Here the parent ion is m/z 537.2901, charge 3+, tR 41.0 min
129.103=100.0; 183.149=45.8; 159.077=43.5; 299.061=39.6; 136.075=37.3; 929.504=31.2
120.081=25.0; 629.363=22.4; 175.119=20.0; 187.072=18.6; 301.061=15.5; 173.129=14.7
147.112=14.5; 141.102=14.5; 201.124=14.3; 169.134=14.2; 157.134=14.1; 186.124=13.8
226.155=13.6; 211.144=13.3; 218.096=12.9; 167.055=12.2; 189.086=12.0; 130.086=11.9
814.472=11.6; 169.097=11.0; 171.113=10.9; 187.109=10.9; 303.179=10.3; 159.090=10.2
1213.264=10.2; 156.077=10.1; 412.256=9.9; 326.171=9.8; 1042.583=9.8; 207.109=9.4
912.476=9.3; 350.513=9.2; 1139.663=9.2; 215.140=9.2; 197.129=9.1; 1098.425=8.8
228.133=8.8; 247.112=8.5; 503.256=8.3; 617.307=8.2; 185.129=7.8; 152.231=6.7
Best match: DALGNPIDGKGPINTK 0.90
Modified residues: none
Molecular formula: C69H116N20O24
Bond coverage: 7 of 15
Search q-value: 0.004
Measured neutral mass: 1608.848 Da
Termini: one end was not made by the enzyme
Order taken from the database: D1-A2, L3-N5, G9-K10, G11-T15
Fragment ions: 129.103 is y(1)-18, 130.086 is y(1)-17, 147.112 is y(1), 159.077 is a(2), 187.072 is b(2), 326.171 is int(PID), 629.363 is y(6), 814.472 is y(8), 912.476 is y(9)-17, 929.504 is y(9), 1042.583 is y(10), 1139.663 is y(11)

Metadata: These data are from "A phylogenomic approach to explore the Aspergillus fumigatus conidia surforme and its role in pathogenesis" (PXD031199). Recorded for this sample: material: conidial surface peptides (trypsin shaving); medium: potato dextrose agar. Enzyme used for proteolysis: trypsin. The instrument in this experiment was Q Exactive HF.